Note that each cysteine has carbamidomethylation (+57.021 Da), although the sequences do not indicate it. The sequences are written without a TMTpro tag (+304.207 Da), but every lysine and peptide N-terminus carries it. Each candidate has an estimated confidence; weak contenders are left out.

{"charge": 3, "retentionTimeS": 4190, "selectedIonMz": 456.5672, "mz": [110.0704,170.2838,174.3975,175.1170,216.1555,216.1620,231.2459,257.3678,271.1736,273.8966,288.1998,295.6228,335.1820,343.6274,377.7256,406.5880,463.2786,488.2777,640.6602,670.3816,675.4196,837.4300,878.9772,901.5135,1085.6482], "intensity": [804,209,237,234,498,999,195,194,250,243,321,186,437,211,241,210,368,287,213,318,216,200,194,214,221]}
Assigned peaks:
* 175.12 = y1+ +R
* 288.20 = y2+ +L
* 488.28 = y4+ +AE
* 463.28 = b2+ +TG
* 271.17 = y2-NH3+
* 670.38 = y6-H3PO4+
* 335.18 = b4-H3PO4++
* 110.07 = immonium H
Rank 1: TGHS(ph)IAELR
Probability: 99%
Mods: phosphorylation on S4
Bonds covered: 4 of 8
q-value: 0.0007
Protein: Fibrous sheath-interacting protein 2 (FSIP2, Q5CZC0)
Location: 6562-6570
Species: Homo sapiens
Neutral mass: 1366.680 Da
Order taken from the database: T1-G2, H3-I5, A6-E7

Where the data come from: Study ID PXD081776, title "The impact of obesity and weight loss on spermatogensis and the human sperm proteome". The sample is from Homo sapiens. Proteolysis: trypsin. Fragmentation: HCD; instrument: Q Exactive.